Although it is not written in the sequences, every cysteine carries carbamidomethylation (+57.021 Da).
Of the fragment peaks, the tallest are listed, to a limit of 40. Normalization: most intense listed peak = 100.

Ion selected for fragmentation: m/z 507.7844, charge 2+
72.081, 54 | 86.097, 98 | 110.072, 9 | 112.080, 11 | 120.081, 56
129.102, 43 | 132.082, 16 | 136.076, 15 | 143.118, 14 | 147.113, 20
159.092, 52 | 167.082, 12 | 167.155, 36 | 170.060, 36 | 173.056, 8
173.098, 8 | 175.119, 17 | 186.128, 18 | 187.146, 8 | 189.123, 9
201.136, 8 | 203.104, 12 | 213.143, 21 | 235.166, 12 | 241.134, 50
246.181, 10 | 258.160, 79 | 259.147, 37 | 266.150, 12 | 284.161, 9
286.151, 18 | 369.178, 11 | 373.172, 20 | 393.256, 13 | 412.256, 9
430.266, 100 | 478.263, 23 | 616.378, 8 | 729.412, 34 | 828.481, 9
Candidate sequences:
1) WVALDPSVK | very strong
Mods: none
Chemical formula: C48H75N11O13
Theoretical neutral mass: 1013.5546 Da
Precursor mass error: -0.3 ppm
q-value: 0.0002
Residues whose order the peaks leave open: A3-D5, P6-S7
Fragment matches: {"430.266": "y4", "86.097": "imm(L/I)", "258.160": "a2", "72.081": "imm(V)", "159.092": "imm(W)", "129.102": "y1-18", "729.412": "y7", "147.113": "y1", "286.151": "b2", "266.150": "internal PSV-18", "246.181": "y2", "828.481": "y8", "412.256": "y4-18", "284.161": "internal PSV"}

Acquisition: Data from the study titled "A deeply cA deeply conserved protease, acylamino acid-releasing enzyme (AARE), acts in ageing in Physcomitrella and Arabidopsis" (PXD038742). The study examines the role of acylamino acid-releasing enzymes (AARE), proteases acting on oxidized proteins, in plant ageing in the moss Physcomitrella and in Arabidopsis. Proteomics here covers immunoprecipitations of Citrine-tagged PpAARE isoforms from Physcomitrella protonema to identify the tagged protein and its interaction partners, including other AARE isoforms. Recorded for this sample: organism: Physcomitrella patens. The proteins had been digested by trypsin. The mass spectrometer used for acquisition was Q Exactive.